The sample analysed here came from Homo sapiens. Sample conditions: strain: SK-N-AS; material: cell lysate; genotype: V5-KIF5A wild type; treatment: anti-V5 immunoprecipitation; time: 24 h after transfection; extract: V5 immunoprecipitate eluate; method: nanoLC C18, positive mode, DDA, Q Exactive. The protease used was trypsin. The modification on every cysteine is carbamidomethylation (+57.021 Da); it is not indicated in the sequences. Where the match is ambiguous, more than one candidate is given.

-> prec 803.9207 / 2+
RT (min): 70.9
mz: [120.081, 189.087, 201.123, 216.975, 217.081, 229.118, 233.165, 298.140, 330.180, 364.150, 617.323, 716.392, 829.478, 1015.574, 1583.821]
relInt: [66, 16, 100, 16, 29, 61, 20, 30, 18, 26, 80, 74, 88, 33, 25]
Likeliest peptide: DLSEFSVIVGNGEIK
Confidence: good, 90%
Mods: none; Formula: C71H115N17O25; Intensity explained: 89%; Backbone bonds with an ion: 5 of 14; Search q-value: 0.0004; Stretches of unproven order: D1-L2, S3-F5, S6-V7, G10-K15
Ion assignments: y6 at 617.323, y7 at 716.392, y8 at 829.478, y10 at 1015.574, b2 at 229.118, b3-H2O at 298.140, a2 at 201.123, internal SE-CO at 189.087, internal SE at 217.081, internal SEF at 364.150, F immonium at 120.081